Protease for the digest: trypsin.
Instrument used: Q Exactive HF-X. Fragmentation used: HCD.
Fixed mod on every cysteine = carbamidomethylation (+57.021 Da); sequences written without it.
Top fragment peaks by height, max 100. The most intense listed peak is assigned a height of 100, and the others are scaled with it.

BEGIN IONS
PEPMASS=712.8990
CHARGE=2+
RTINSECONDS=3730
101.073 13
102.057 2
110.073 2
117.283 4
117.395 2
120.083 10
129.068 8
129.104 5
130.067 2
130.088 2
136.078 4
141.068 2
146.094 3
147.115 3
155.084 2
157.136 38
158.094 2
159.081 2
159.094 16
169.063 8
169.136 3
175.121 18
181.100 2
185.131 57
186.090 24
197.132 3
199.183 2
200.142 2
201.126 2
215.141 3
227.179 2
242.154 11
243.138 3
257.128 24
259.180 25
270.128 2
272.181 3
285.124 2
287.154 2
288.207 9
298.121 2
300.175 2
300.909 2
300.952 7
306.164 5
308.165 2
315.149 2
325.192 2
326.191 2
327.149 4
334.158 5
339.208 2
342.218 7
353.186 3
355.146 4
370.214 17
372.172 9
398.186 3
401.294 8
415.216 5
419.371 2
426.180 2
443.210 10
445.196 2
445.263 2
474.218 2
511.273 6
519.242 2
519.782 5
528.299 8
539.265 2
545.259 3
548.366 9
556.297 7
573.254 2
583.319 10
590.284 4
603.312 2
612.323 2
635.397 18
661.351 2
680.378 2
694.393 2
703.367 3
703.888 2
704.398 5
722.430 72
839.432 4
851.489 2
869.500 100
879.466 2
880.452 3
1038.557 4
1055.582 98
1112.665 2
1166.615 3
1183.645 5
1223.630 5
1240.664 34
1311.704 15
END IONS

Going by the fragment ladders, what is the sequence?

At charge 2+, a precursor m/z of 712.8990 gives a neutral mass of 1423.783 Da.

With water plus a proton (19.018) as the starting point, the y ladder from the C-terminus reads:
y1 175.121: +156.103 = R
y2 288.207: +113.086 = L/I
y3 401.294: +113.087 = L/I
y4 548.366: +147.072 = F
y5 635.397: +87.031 = S
y6 722.430: +87.033 = S
y7 869.500: +147.070 = F
y8 1055.582: +186.082 = W
y9 1183.645: +128.063 = Q
y10 1240.664: +57.019 = G
y11 1311.704: +71.040 = A
MH+ minus the last y ion: 113.09 = L/I

b ladder, read from the N-terminal end, beginning with a proton (1.007):
b2 185.131: +184.124 = maybe A + L/I; order not shown
b3 242.154: +57.023 = G
b4 370.214: +128.060 = Q
b5 556.297: +186.083 = W
b6 703.367: +147.070 = F

The match is the peptide IAGQWFSSFIIR. Its calculated mass is 1423.761 Da. The mass differences alone cannot distinguish L from I.

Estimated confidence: 0.99
Explained peaks: {"175.12": "y1 +R", "288.21": "y2 +I", "401.29": "y3 +I", "548.37": "y4 +F", "635.40": "y5 +S", "722.43": "y6 +S", "869.50": "y7 +F", "1055.58": "y8 +W", "528.30": "y8 2+", "1183.65": "y9 +Q", "1240.66": "y10 +G", "1311.70": "y11 +A", "185.13": "b2 +IA", "242.15": "b3 +G", "370.21": "b4 +Q", "556.30": "b5 +W", "703.37": "b6 +F", "158.09": "y1-NH3", "851.49": "y7-H2O", "1038.56": "y8-NH3", "519.78": "y8-NH3 2+", "1166.62": "y9-NH3", "583.32": "y9-H2O 2+", "1223.63": "y10-NH3", "612.32": "y10-NH3 2+", "353.19": "b4-NH3", "539.27": "b5-NH3", "157.14": "a2", "342.22": "a4", "703.89": "precursor-H2O 2+", "129.07": "internal AG", "186.09": "internal GQ", "199.18": "internal II-CO", "227.18": "internal II", "257.13": "internal AGQ", "287.15": "internal QW-CO", "306.16": "internal WF-CO", "315.15": "internal QW", "334.16": "internal WF", "372.17": "internal GQW", "443.21": "internal AGQW", "519.24": "internal GQWF", "101.07": "Imm-Q", "120.08": "Imm-F", "159.09": "Imm-W"}